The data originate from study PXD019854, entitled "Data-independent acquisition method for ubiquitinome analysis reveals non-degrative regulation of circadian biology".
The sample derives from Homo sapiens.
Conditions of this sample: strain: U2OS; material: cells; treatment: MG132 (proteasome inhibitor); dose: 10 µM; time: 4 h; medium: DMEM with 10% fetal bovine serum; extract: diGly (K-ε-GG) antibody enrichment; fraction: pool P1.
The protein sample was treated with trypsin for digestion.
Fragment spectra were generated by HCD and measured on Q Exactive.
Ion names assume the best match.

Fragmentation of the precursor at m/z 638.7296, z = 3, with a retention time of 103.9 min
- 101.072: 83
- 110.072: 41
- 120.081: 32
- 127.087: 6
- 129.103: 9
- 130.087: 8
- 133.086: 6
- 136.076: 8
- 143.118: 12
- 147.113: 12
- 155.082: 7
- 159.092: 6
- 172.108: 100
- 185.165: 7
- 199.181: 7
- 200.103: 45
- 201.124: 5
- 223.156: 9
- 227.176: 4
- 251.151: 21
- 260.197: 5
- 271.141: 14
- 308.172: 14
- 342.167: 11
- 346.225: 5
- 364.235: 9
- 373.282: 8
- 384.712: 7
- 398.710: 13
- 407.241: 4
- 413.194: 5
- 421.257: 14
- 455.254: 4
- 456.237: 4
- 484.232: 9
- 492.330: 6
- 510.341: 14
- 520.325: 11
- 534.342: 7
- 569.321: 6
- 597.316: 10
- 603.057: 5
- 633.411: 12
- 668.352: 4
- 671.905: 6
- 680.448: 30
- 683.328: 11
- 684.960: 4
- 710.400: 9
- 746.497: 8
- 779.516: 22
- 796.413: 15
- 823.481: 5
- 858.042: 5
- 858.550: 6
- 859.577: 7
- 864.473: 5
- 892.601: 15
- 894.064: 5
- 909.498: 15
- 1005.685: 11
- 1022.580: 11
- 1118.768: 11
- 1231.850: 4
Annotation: y(1) +K 147.113 | y(2) +L 260.197 | y(3) +L 373.282 | y(4) +H 510.341 | y(6) +GI 680.448 | y(7) +V 779.516 | y(8) +L 892.601 | y(9) +L 1005.685 | y(10) +L 1118.768 | y(11) +L 1231.850 | y(12)++ +H 684.960 | y(15)++ +AFQ 858.042 | b(2) +[Carbamidomethyl]-AA 200.103 | b(3) +A 271.141 | b(6) +FQH 683.328 | b(6)++ 342.167 | b(7) +L 796.413 | b(7)++ 398.710 | b(8) +L 909.498 | b(8)++ 455.254 | b(9) +L 1022.580 | y(1)-H2O 129.103 | y(1)-NH3 130.087 | y(4)-H2O 492.330 | a(1) 101.072 | a(2) 172.108 | internal LL-CO 199.181 | internal HL-CO 223.156 | internal LL 227.176 | internal HL 251.151 | internal GIH 308.172 | internal HLL 364.235 | internal VGIH 407.241 | internal FQH 413.194 | internal GIHL 421.257 | internal AFQH 484.232 | imm(H) 110.072 | imm(F) 120.081 | y(15)++ M+1 858.550
Proposed sequence: [Carbamidomethyl]-AAAFQHLLLLVGIHLLK
P(correct): 60%
Observed mass: 1913.167 Da